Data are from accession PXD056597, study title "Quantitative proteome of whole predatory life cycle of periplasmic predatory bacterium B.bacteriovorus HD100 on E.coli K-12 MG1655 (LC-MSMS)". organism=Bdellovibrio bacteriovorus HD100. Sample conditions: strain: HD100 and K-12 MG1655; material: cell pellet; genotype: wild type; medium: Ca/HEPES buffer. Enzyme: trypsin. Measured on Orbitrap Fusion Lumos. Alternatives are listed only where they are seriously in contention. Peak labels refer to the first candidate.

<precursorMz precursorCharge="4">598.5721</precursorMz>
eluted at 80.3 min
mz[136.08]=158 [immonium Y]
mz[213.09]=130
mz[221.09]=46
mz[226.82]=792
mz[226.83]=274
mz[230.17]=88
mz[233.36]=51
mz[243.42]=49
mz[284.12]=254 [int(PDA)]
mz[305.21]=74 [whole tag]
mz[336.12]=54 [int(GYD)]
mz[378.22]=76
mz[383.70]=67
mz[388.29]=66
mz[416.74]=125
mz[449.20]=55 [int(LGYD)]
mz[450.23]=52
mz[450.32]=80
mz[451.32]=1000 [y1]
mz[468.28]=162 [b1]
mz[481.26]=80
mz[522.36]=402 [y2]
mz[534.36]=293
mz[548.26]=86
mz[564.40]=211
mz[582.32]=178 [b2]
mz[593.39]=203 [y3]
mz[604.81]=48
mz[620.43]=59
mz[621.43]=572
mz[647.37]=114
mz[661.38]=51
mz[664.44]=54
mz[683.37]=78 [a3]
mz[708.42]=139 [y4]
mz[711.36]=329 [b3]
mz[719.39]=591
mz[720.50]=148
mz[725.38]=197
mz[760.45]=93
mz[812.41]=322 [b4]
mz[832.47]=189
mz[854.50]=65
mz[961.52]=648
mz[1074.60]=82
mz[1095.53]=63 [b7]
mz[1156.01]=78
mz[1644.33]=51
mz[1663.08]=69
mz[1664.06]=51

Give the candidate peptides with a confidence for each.
(tmtpro)-YNETPDALAALGYDAAK(tmtpro)
Chance of being right: 99%

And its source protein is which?
Branched-chain amino acid ABC transporter, amino acid-binding protein (Bd3385, Q6MHZ9), residues 293 to 309.

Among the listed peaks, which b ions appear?
b1, b2, b3, b4 and b7.